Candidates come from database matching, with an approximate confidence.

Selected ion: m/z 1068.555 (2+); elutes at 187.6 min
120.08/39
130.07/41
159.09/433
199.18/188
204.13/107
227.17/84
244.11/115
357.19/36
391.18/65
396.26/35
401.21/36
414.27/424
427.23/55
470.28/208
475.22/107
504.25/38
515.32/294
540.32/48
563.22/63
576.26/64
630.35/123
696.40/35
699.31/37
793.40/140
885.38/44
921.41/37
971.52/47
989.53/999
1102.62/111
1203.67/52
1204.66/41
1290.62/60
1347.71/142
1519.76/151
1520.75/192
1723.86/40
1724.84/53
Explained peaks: y2+ = 204.13; y4+ = 414.27; y5+ = 515.32; y6+ = 630.35; y7+ = 793.40; y9+ = 989.53; y10+ = 1102.62; y11+ = 1203.67; y13+ = 1347.71; y15+ = 1519.76; y17+ = 1723.86; b2+ = 227.17; b4+ = 470.28; y4-H2O+ = 396.26; y9-H2O+ = 971.52; a2+ = 199.18; internal WG = 244.11; internal WGF = 391.18; internal PVYD = 475.22; internal PVYDT = 576.26; F immonium = 120.08; W immonium = 159.09; y15+ M+1 = 1520.75
Likeliest peptide: IIWGFGDGSTIPVYDTPLGK
Confidence: 0.99
Calculated mass: 2135.0939 Da
Intensity explained: 87%
Backbone bonds with an ion: 13 of 19
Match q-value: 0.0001
Neutral mass: 2135.095 Da
Residues the ladder does not order: G6-D7, G8-S9, P12-V13, P17-L18, G19-K20

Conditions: The proteins had been digested by trypsin. MS instrument: Q Exactive.